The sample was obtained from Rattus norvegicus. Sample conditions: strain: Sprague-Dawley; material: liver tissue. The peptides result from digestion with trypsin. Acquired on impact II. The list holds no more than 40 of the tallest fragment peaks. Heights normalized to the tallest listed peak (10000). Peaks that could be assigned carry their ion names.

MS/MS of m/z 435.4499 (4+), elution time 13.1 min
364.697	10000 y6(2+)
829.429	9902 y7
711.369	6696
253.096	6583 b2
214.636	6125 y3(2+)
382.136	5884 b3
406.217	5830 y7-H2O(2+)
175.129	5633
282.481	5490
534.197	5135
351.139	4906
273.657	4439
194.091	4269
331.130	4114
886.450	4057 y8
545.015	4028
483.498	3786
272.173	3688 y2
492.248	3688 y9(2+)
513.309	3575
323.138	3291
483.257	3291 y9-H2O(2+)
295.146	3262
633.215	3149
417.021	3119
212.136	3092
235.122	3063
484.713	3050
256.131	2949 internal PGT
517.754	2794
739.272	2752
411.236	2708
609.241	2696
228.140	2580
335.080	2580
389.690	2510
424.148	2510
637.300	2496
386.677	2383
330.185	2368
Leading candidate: DHESTEGPGTGQDRPR
Confidence in the match: 99%
Modifications: none; Molecular formula: C68H107N25O29; Calculated monoisotopic mass: 1737.7667 Da; Error: +2.2 ppm; Explained intensity: 38%; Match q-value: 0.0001; Organism: Rattus norvegicus; Stretches of unproven order: D1-H2, S4-G7, G11-D13, P15-R16